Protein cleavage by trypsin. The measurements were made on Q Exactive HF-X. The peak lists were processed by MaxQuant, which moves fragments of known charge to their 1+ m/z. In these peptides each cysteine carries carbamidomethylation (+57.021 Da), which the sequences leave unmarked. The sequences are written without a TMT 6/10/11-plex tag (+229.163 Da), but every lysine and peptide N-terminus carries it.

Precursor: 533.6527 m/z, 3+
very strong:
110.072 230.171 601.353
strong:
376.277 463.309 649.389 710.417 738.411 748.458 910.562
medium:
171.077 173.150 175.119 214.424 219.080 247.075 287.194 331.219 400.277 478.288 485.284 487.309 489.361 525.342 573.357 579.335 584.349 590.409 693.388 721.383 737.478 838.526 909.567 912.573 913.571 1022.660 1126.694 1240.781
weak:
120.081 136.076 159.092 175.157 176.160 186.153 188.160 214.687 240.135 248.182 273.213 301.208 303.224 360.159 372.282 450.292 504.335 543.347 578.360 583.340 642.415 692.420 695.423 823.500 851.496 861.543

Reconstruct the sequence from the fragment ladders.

The neutral mass of the precursor (m/z 533.6527, 3+) is 1597.936 Da.

Take water plus a proton (19.018) as the start and read the y series from the C-terminus:
y1 376.277: +357.259 = K(+229.16)
y2 463.309: +87.032 = S
y3 649.389: +186.080 = W
y4 748.458: +99.069 = V
y5 861.543: +113.085 = L/I
Subtracting the last y ion from MH+: 737.40 = a gap of unknown composition

b ladder as read from the N-terminus, with a proton (1.007) as the base:
b1 287.194: +286.187 = G with the terminal +229.16
b2 400.277: +113.083 = L/I
b3 487.309: +87.032 = S
b4 601.353: +114.044 = N
b5 738.411: +137.058 = H
b6 851.496: +113.085 = L/I

Matched peptide: GLSNHLVWSK. Calculated mass: 1597.935 Da. The mass differences alone cannot distinguish L from I.

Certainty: very strong, 99%
Ion assignments: [(376.277, "y1"), (463.309, "y2"), (649.389, "y3"), (748.458, "y4"), (861.543, "y5"), (287.194, "b1"), (400.277, "b2"), (487.309, "b3"), (601.353, "b4"), (738.411, "b5"), (851.496, "b6"), (583.340, "b4-H2O"), (721.383, "b5-NH3"), (372.282, "a2"), (573.357, "a4"), (710.417, "a5"), (823.500, "a6"), (110.072, "H immonium"), (159.092, "W immonium"), (230.171, "whole tag")]